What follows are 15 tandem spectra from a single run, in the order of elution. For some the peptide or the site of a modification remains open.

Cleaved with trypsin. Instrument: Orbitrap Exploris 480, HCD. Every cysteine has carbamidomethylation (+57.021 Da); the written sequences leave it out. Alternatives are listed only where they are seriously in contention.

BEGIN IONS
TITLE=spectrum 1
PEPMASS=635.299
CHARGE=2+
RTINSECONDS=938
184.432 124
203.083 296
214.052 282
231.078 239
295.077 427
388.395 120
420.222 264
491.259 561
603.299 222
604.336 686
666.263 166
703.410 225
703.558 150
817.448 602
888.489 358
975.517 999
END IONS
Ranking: {"M(ox)M(ox)SANVIATSGR": "99%"}
Neutral mass: 1268.583 Da | Order not shown by the fragments: T9-R12
Interpreted peaks: [(231.08, "b2-64"), (295.08, "b2"), (420.22, "y4"), (491.26, "y5"), (603.30, "precursor-64^2"), (604.34, "y6"), (666.26, "b6"), (703.41, "y7"), (817.45, "y8"), (888.49, "y9"), (975.52, "y10")]

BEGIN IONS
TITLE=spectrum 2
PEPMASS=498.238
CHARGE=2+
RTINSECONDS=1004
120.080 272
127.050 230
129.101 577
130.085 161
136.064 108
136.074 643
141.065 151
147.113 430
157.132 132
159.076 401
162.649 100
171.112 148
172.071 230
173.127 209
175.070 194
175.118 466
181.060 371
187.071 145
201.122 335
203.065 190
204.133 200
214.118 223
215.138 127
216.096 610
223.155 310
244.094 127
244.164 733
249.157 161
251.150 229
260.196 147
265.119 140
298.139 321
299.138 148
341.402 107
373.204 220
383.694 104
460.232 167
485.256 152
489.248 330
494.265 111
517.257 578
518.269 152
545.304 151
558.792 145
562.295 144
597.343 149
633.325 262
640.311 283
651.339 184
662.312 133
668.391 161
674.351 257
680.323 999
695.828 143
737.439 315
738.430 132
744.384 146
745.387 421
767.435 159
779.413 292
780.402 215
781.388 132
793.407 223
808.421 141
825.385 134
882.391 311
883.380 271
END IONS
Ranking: {"DSLYGSEPK": "99%"}
Neutral mass: 994.461 Da | Order not shown by the fragments: D1-S2
Interpreted peaks: [(129.10, "y1-18"), (130.09, "y1-17"), (136.07, "imm Y"), (147.11, "y1"), (175.07, "a2"), (203.07, "b2"), (244.16, "y2"), (298.14, "b3-18"), (373.20, "y3"), (460.23, "y4"), (517.26, "y5"), (662.31, "y6-18"), (680.32, "y6"), (793.41, "y7")]

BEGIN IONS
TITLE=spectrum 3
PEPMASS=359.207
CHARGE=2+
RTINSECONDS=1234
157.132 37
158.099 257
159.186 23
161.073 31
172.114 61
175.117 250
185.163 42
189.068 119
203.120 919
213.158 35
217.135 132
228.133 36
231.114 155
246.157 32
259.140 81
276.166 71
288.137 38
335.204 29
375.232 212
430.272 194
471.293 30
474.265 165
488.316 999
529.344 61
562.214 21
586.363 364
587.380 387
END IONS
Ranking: {"MGVALAR": "95%"}
Neutral mass: 716.399 Da | Order not shown by the fragments: A4-L5
Interpreted peaks: [(161.07, "a2"), (175.12, "y1"), (189.07, "b2"), (228.13, "int GVA"), (246.16, "y2"), (288.14, "b3"), (430.27, "y4"), (529.34, "y5"), (586.36, "y6")]

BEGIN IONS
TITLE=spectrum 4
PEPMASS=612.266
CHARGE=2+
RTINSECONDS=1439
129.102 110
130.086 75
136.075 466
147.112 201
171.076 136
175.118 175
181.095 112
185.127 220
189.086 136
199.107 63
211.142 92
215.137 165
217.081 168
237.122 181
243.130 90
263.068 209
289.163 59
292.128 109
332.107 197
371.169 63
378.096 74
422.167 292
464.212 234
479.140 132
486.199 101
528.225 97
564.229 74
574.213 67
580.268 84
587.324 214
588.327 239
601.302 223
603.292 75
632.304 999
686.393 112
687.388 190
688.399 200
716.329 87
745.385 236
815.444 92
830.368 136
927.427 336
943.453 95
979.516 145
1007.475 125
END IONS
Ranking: {"TDDM(ox)LPICDK": "99%"}
Neutral mass: 1222.517 Da | Order not shown by the fragments: T1-D2, P6-I7, C8-D9
Interpreted peaks: [(129.10, "y1-18"), (130.09, "y1-17"), (147.11, "y1"), (189.09, "a2"), (217.08, "b2"), (332.11, "b3"), (378.10, "int DDM(ox)"), (422.17, "y3"), (479.14, "b4"), (486.20, "int PICD"), (528.23, "b5-64"), (574.21, "b5-18"), (580.27, "precursor-64^2"), (632.30, "y5"), (745.39, "y6"), (943.45, "y8-64")]

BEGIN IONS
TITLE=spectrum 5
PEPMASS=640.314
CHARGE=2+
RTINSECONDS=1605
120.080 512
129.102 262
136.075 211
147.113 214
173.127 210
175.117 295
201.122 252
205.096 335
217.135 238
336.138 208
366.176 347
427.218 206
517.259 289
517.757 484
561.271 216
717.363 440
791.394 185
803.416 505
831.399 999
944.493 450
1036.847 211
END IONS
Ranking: {"FGMINGVQNGSR": "99%"}
Neutral mass: 1278.613 Da | Order not shown by the fragments: F1-G2, G6-V7, Q8-S11
Interpreted peaks: [(120.08, "imm F"), (175.12, "y1"), (205.10, "b2"), (336.14, "b3"), (561.27, "y5"), (717.36, "y7"), (831.40, "y8"), (944.49, "y9")]

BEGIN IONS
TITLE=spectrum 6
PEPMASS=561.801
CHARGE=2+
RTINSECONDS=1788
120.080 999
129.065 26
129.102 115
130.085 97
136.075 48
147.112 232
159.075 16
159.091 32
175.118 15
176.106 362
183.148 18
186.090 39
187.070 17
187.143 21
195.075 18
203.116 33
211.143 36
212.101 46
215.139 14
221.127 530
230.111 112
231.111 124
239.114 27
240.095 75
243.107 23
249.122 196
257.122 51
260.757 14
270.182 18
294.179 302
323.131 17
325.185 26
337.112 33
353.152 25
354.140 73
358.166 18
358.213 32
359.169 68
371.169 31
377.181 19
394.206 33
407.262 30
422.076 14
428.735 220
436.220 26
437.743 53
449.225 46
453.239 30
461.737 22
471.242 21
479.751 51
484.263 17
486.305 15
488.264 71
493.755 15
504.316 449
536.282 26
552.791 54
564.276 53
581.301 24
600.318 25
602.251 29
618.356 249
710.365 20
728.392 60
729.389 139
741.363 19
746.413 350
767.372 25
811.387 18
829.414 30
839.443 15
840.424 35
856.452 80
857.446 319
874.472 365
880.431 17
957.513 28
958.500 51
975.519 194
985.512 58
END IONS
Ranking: {"FTQQNPLFK": "99%"}
Neutral mass: 1121.587 Da | Order not shown by the fragments: none
Interpreted peaks: [(120.08, "imm F"), (129.10, "y1-18"), (130.09, "y1-17"), (147.11, "y1"), (183.15, "int PL-28"), (211.14, "int PL"), (212.10, "int NP"), (221.13, "a2"), (230.11, "int TQ"), (231.11, "b2-18"), (243.11, "int QN"), (249.12, "b2"), (257.12, "int QQ"), (294.18, "y2"), (325.19, "int NPL"), (359.17, "b3-18"), (377.18, "b3"), (407.26, "y3"), (437.74, "y7^2"), (453.24, "int QNPL"), (479.75, "y8-17^2"), (486.31, "y4-18"), (488.26, "y8^2"), (504.32, "y4"), (552.79, "precursor-18^2"), (602.25, "b5-17"), (618.36, "y5"), (729.39, "y6-17"), (746.41, "y6"), (829.41, "b7"), (857.45, "y7-17"), (874.47, "y7"), (957.51, "y8-18"), (958.50, "y8-17"), (975.52, "y8")]

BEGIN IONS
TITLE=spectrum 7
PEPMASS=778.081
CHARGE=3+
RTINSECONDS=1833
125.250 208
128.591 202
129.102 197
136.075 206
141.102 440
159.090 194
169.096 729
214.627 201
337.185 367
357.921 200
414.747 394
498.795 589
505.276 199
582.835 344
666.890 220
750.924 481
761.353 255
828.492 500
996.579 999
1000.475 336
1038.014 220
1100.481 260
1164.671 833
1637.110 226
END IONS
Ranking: {"FGQDDVVAPAPAPAPAPVVETKR": "90%"}
Neutral mass: 2331.221 Da | Order not shown by the fragments: F1-V7, P9-A10, P11-A12, P13-A14, P15-A16, P17-R23
Interpreted peaks: [(141.10, "int AP-28"), (169.10, "int AP"), (337.19, "int APAP"), (414.75, "y7^2"), (498.80, "y9^2"), (505.28, "int PAPAPA"), (582.84, "y11^2"), (666.89, "y13^2"), (750.92, "y15^2"), (761.35, "b7"), (828.49, "y7"), (996.58, "y9"), (1000.48, "b10"), (1164.67, "y11")]

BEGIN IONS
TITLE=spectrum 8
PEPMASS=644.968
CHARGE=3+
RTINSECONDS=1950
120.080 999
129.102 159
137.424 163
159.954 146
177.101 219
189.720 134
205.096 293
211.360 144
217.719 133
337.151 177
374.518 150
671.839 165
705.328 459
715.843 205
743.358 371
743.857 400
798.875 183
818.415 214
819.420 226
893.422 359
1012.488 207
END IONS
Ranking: {"FGDQGSDTLGHIAEVCAR": "90%"}
Neutral mass: 1931.882 Da | Order not shown by the fragments: D3-Q4, G5-L9, G10-H11, A13-R18
Interpreted peaks: [(120.08, "imm F"), (177.10, "a2"), (205.10, "b2"), (705.33, "y6"), (743.36, "y14^2"), (743.86, "y14^2 M+1"), (798.88, "y15-17^2"), (818.42, "y7"), (819.42, "y7 M+1"), (893.42, "y17^2"), (1012.49, "y9")]

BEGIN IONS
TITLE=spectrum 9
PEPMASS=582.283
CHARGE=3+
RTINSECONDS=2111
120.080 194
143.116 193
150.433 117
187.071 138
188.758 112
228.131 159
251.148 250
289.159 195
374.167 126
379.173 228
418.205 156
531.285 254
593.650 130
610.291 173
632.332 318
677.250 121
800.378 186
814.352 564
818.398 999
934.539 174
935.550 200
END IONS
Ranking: {"HLIMDM(ox)GIGETLEGGR": "80%", "HLIM(ox)DMGIGETLEGGR": "20%"}
The fragments leave the site open.
Neutral mass: 1743.827 Da
Interpreted peaks, assuming the first: [(187.07, "int GE"), (228.13, "int GIG"), (251.15, "b2"), (289.16, "y3"), (379.17, "b6^2"), (418.21, "y4"), (531.29, "y5"), (610.29, "b5"), (632.33, "y6"), (800.38, "y8-18"), (814.35, "b7"), (818.40, "y8")]

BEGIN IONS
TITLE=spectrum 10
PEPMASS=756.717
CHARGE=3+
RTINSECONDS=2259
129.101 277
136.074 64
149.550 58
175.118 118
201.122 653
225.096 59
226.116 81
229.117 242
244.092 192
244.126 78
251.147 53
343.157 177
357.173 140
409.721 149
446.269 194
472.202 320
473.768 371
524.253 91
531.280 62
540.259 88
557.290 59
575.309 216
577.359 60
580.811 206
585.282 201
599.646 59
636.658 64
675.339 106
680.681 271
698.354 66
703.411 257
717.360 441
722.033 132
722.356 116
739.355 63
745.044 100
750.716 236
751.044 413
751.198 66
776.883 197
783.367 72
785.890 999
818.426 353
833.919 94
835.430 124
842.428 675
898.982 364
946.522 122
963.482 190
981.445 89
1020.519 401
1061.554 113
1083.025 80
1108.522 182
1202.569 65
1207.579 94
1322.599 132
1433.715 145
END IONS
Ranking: {"DLNELLHSADVDKDKEALSR": "90%"}
Neutral mass: 2267.129 Da | Order not shown by the fragments: D1-L2, S8-D10, A17-S19
Interpreted peaks: [(175.12, "y1"), (201.12, "a2"), (225.10, "int HS"), (229.12, "b2"), (244.09, "int NE"), (244.13, "int DK"), (251.15, "int LH"), (343.16, "b3"), (357.17, "int LNE"), (409.72, "y7^2"), (446.27, "y4"), (472.20, "b4"), (473.77, "y8^2"), (531.28, "y9^2"), (557.29, "y5-18"), (575.31, "y5"), (580.81, "y10^2"), (585.28, "b5"), (680.68, "y18^3"), (698.35, "b6"), (703.41, "y6"), (717.36, "y13^2"), (750.72, "precursor-18^3"), (751.04, "precursor-17^3"), (776.88, "y14-18^2"), (783.37, "b14^2"), (785.89, "y14^2"), (818.43, "y7"), (833.92, "y15-17^2"), (835.43, "b7"), (842.43, "y15^2"), (898.98, "y16^2"), (946.52, "y8"), (963.48, "y17^2"), (1020.52, "y18^2"), (1061.55, "y9"), (1108.52, "b10"), (1207.58, "b11"), (1322.60, "b12"), (1433.72, "y13")]

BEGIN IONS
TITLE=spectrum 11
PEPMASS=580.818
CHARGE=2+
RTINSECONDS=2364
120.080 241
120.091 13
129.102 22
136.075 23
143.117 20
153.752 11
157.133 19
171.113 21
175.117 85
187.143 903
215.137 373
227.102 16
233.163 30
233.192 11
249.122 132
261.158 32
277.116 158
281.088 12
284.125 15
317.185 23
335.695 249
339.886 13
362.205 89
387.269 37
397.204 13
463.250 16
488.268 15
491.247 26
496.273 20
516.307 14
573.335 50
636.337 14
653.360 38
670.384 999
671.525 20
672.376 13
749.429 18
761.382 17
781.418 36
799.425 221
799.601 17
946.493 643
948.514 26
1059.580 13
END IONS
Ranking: {"TLFEPGELVR": "99%"}
Neutral mass: 1159.621 Da | Order not shown by the fragments: L8-V9
Interpreted peaks: [(120.08, "imm F"), (175.12, "y1"), (187.14, "a2"), (215.14, "b2"), (227.10, "int EP"), (233.16, "int LF-28"), (249.12, "int FE-28"), (261.16, "int LF"), (277.12, "int FE"), (335.70, "y6^2"), (362.21, "b3"), (387.27, "y3"), (397.20, "int PGEL"), (463.25, "a4"), (491.25, "b4"), (496.27, "int PGELV"), (516.31, "y4"), (573.34, "y5"), (653.36, "y6-17"), (670.38, "y6"), (781.42, "y7-18"), (799.43, "y7"), (946.49, "y8"), (1059.58, "y9")]

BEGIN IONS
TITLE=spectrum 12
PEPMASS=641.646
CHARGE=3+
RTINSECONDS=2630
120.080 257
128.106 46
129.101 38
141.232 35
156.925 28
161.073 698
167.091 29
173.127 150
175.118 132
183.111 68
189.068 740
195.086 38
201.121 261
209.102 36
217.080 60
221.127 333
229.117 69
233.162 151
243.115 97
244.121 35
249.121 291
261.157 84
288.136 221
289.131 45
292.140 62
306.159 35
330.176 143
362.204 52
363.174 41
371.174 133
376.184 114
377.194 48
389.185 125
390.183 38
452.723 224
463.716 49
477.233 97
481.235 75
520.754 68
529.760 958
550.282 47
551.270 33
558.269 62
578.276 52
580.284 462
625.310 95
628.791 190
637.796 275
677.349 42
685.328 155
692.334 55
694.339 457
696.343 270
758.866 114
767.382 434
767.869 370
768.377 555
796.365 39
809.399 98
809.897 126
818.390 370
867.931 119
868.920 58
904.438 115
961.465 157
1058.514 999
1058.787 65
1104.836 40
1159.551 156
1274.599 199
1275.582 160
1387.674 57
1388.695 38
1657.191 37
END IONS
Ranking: {"GMVTFLDTPGHAAFTAMR": "99%"}
Neutral mass: 1921.916 Da | Order not shown by the fragments: G1-M2, F14-T15
Interpreted peaks: [(120.08, "imm F"), (161.07, "a2"), (167.09, "int GH-28"), (173.13, "int VT-28"), (175.12, "y1"), (183.11, "int VT-18"), (189.07, "b2"), (195.09, "int GH"), (201.12, "int VT"), (209.10, "int HA"), (217.08, "int DT"), (221.13, "int TF-28"), (229.12, "int LD"), (233.16, "int FL-28"), (249.12, "int TF"), (261.16, "int FL"), (288.14, "b3"), (289.13, "y2-17"), (292.14, "int PGH"), (306.16, "y2"), (362.20, "int TFL"), (363.17, "int PGHA"), (371.17, "b4-18"), (376.18, "int FLD"), (377.19, "y3"), (389.19, "b4"), (452.72, "y8^2"), (477.23, "int TFLD"), (481.24, "y9^2"), (520.75, "y10-18^2"), (529.76, "y10^2"), (580.28, "y11^2"), (625.31, "y5"), (628.79, "y12-18^2"), (637.80, "y12^2"), (685.33, "y13-18^2"), (694.34, "y13^2"), (696.34, "y6"), (758.87, "y14-18^2"), (767.38, "y7"), (767.87, "y14^2"), (768.38, "y14^2 M+1"), (818.39, "y15^2"), (867.93, "y16^2"), (904.44, "y8"), (961.47, "y9"), (1058.51, "y10"), (1159.55, "y11"), (1274.60, "y12"), (1387.67, "y13")]

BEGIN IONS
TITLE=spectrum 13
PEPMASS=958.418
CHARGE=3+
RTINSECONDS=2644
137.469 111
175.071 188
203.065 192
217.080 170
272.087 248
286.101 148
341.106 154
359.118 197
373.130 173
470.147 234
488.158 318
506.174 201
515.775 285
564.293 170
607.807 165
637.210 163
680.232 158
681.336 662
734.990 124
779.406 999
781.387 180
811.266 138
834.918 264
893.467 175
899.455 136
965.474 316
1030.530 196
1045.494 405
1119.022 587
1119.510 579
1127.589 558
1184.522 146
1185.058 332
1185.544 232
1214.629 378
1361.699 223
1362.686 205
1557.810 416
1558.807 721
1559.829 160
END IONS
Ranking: {"DSSSEMFCDQEPVFSPHLVSQGSFR": "99%"}
Protein: Protein Jade-3 (JADE3, Q92613) | Neutral mass: 2872.232 Da | Order not shown by the fragments: D1-S2, S3-E5, D9-E11, P12-V13, L18-V19, S20-R25
Interpreted peaks: [(175.07, "a2"), (203.07, "b2"), (217.08, "int SE"), (272.09, "b3-18"), (359.12, "b4-18"), (488.16, "b5-18"), (506.17, "b5"), (515.78, "y9^2"), (564.29, "y10^2"), (607.81, "y11^2"), (637.21, "b6"), (681.34, "y6"), (779.41, "y14^2"), (834.92, "y15-18^2"), (893.47, "y8"), (899.46, "y16-17^2"), (965.47, "y17^2"), (1030.53, "y9"), (1045.49, "y18^2"), (1119.02, "y19^2"), (1127.59, "y10"), (1214.63, "y11"), (1361.70, "y12"), (1557.81, "y14"), (1558.81, "y14 M+1")]

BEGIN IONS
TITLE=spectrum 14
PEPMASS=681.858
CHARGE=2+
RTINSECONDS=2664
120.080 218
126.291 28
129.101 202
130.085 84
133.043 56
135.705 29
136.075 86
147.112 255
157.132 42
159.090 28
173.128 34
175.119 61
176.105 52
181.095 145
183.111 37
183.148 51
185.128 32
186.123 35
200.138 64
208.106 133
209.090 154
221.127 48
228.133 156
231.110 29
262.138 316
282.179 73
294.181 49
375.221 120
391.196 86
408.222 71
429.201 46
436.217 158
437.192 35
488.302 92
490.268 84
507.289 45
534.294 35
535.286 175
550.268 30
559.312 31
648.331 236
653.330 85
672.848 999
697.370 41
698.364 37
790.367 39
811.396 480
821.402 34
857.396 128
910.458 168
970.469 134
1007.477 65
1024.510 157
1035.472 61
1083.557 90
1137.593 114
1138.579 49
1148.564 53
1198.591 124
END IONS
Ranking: {"QPLNVYCLLDK": "99%"}
Neutral mass: 1361.701 Da | Order not shown by the fragments: Q1-P2
Interpreted peaks: [(129.10, "y1-18"), (130.09, "y1-17"), (133.04, "imm C(cam)"), (136.08, "imm Y"), (147.11, "y1"), (200.14, "int LN-28"), (208.11, "b2-18"), (209.09, "b2-17"), (228.13, "int LN"), (262.14, "y2"), (375.22, "y3"), (436.22, "b4-17"), (488.30, "y4"), (534.29, "b5-18"), (535.29, "b5-17"), (550.27, "int YCLL"), (648.33, "y5"), (672.85, "precursor-18^2"), (697.37, "b6-18"), (811.40, "y6"), (857.40, "b7-18"), (910.46, "y7"), (970.47, "b8-18"), (1007.48, "y8-17"), (1024.51, "y8"), (1083.56, "b9-18"), (1137.59, "y9"), (1198.59, "b10-18")]

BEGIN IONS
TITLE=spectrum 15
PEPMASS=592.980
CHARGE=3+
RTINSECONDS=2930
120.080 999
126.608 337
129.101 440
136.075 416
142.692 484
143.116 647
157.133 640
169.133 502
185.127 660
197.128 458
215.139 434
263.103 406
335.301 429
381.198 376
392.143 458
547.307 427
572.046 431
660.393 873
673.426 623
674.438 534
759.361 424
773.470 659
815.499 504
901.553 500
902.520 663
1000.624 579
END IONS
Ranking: {"FDELSPSVELLETGIK": "90%"}
Neutral mass: 1775.918 Da | Order not shown by the fragments: F1-D2, L4-V8, E12-K16
Interpreted peaks: [(120.08, "imm F"), (129.10, "y1-18"), (263.10, "b2"), (392.14, "b3"), (547.31, "y5"), (660.39, "y6"), (773.47, "y7"), (902.52, "y8")]